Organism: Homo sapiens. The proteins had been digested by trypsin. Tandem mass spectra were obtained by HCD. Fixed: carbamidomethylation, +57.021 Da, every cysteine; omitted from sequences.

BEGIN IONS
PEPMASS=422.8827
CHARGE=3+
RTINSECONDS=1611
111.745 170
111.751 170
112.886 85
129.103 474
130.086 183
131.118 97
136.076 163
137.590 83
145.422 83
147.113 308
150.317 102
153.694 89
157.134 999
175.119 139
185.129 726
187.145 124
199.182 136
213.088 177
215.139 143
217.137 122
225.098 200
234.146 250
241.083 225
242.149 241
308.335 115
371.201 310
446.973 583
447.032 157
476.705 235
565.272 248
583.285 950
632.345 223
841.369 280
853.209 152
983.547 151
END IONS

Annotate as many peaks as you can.
- 147.113: y1
- 234.146: y2
- 371.201: y3
- 583.285: y5
- 841.369: y7
- 185.129: b2
- 129.103: y1-18
- 130.086: y1-17
- 565.272: y5-18
- 476.705: y8-17^2
- 157.134: a2
- 213.088: internal-PD
- 225.098: internal-HS
- 242.149: internal-LQ

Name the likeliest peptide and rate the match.
LALQEEPDHSK [99%]

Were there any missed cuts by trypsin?
There are none.

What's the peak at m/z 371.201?
The signal at m/z 371.201 is annotated y3: the last 3 residues (HSK), charge 1+.

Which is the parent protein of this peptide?
Kinetochore-associated protein 1 (KNTC1, P50748), residues 936 to 946.

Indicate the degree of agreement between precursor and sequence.
m/z calculated: 422.8823. Resulting error: +0.9 ppm.